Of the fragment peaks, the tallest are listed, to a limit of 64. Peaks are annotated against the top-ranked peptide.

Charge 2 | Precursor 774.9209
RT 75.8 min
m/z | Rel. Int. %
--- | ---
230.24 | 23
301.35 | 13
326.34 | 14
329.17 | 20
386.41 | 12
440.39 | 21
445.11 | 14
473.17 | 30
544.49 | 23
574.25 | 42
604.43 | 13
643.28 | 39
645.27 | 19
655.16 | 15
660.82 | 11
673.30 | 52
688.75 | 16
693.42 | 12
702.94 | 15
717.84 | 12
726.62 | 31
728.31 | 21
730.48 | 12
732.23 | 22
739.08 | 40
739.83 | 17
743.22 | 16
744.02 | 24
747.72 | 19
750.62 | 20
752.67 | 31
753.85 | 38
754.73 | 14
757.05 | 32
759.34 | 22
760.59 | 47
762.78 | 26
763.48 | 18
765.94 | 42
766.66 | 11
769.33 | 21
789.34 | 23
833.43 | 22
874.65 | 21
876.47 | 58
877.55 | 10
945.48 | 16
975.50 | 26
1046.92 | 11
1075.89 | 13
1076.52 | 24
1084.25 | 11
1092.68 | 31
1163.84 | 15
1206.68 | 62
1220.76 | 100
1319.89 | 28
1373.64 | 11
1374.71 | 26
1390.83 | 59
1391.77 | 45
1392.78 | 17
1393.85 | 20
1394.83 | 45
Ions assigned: 604.43 y5, 732.23 y7 +GA, 789.34 y8 +G, 876.47 y9 +S, 975.50 y10 +V, 1076.52 y11 +T, 1220.76 y13 +GS, 329.17 b1 +[+229.1629]-V, 386.41 b2 +G, 473.17 b3 +S, 574.25 b4 +T, 673.30 b5 +V, 760.59 b6 +S, 874.65 b8 +GG, 945.48 b9 +A, 1092.68 b10 +F, 1206.68 b11 +N, 1374.71 b13 +PA, 301.35 a1, 445.11 a3, 645.27 a5, 765.94 prec-H2O++, 877.55 y9 iso1
Possible identities:
1. [+229.1629]-VGSTVSGGAFNPAR (confident, 99%)
Modified residues: a TMT 6/10/11-plex tag on the N-terminus
Monoisotopic mass: 1547.8259 Da
Error: +0.9 ppm
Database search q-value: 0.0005
Source protein: MIP plasma membrane transporter (PAPYR_2035, A0ABQ8UVS4)
Stretches of unproven order: P12-A13

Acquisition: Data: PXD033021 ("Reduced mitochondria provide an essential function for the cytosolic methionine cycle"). organism=Paratrimastix pyriformis. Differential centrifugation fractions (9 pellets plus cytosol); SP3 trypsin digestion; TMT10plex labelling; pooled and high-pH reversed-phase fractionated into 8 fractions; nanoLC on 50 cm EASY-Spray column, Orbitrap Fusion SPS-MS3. Conditions of this sample: material: cells; tmt channels: differential centrifugation subcellular fractions (LOPIT). Proteins were proteolysed with trypsin. Fragment spectra were generated by CID and measured on Orbitrap Fusion. Fragment masses are of low resolution, good to about 0.5 m/z.